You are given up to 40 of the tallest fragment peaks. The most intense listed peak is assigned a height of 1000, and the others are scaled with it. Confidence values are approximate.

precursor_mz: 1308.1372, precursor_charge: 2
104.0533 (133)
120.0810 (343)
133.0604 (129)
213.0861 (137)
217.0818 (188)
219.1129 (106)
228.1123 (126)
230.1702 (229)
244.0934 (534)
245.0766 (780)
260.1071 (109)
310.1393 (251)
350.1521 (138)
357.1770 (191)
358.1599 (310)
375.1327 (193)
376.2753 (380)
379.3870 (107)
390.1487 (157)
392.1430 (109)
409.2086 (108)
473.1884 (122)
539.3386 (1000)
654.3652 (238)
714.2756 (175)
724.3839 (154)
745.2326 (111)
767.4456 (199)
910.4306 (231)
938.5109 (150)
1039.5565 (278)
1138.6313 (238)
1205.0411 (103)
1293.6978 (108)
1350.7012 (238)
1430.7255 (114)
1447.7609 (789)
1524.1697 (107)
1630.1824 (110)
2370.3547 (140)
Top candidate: DEIDQMFAAFPPDVTGNLDYK[TMT6plex] [high]
PTMs: a TMT 6/10/11-plex tag on K21 | Calculated monoisotopic mass: 2614.2464 Da | Mass error: +5.1 ppm | Share of listed intensity explained: 84% | Protein: Myosin regulatory light chain 2, ventricular/cardiac muscle isoform (MYL2, Q7M2V4) | Location: 133-153 | Protein's organism: Oryctolagus cuniculus
Peak assignments:
y2+	539.3386
y11+	1447.7609
b2+	245.0766
internal DQ	244.0934
y1+	376.2753
Imm-F	120.0810
b3+	358.1599
y7+	1039.5565
internal PPD	310.1393
y3+	654.3652
y8+	1138.6313
y10+	1350.7012
tag ion	230.1702
y4+	767.4456
internal DQM	375.1327
internal IDQ	357.1770
a2+	217.0818
b6-H2O+	714.2756
y11++	724.3839
y6+	938.5109
internal MFA	350.1521
internal PD	213.0861
Imm-M	104.0533
b4+	473.1884
y11-NH3+	1430.7255
internal QM	260.1071
internal PPDV	409.2086
internal FA	219.1129

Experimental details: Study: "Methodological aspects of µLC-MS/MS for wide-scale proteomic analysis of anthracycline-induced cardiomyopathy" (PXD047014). Derived from Oryctolagus cuniculus. The study tests whether microflow LC-MS/MS can replace nanoflow LC-MS/MS for deep TMT-based proteomics, applied to rabbit left ventricular myocardium from severe daunorubicin-induced cardiomyopathy. Three daunorubicin-treated and three saline control rabbits were TMT-labelled, pooled, and analysed after 1D or 2D (high-pH fractionation) separation. The sample: strain: New Zealand White; material: left ventricular myocardium; tmt channels: daunorubicin-treated and saline control, 3 animals each. Protease used: trypsin. Which instrument and fragmentation? Q Exactive and HCD.